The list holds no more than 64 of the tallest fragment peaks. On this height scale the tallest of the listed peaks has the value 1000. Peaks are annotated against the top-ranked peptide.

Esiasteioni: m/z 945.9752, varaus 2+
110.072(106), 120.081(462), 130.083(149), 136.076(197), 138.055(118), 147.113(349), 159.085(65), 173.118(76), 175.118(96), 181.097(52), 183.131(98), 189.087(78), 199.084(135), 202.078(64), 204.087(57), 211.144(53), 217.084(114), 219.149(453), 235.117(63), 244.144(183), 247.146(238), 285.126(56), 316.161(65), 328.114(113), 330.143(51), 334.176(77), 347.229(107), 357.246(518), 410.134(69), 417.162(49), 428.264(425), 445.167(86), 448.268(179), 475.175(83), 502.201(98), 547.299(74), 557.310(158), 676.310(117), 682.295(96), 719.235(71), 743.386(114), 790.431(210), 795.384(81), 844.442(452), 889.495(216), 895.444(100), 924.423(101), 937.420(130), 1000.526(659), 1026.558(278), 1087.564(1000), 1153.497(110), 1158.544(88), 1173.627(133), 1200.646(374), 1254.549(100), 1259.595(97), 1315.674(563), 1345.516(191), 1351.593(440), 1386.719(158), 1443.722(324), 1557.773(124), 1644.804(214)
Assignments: 147.113 -> y1; 357.246 -> y3; 743.386 -> y6; 844.442 -> y7; 1000.526 -> y9; 1087.564 -> y10; 1200.646 -> y11; 1315.674 -> y12; 1386.719 -> y13; 1443.722 -> y14; 1557.773 -> y15; 1644.804 -> y16; 247.146 -> b2; 334.176 -> b3; 316.161 -> b3-H2O; 1259.595 -> b13-H2O; 219.149 -> a2; 211.144 -> internal-PL; 330.143 -> internal-SNGA; 417.162 -> internal-TEE[+57.0215]; 120.081 -> immonium F
Matches:
1. VFSNGADLSGVTEE[+57.0215]APLK (toss-up)
2. VFSNGADLSGVTE[+57.0215]EAPLK (long shot)

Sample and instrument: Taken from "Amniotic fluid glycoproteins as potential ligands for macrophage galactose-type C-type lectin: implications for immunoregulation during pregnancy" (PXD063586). Biological source: Homo sapiens. Sample details: material: amniotic fluid. Enzyme: trypsin. The mass spectrometer used for acquisition was Orbitrap Exploris 480.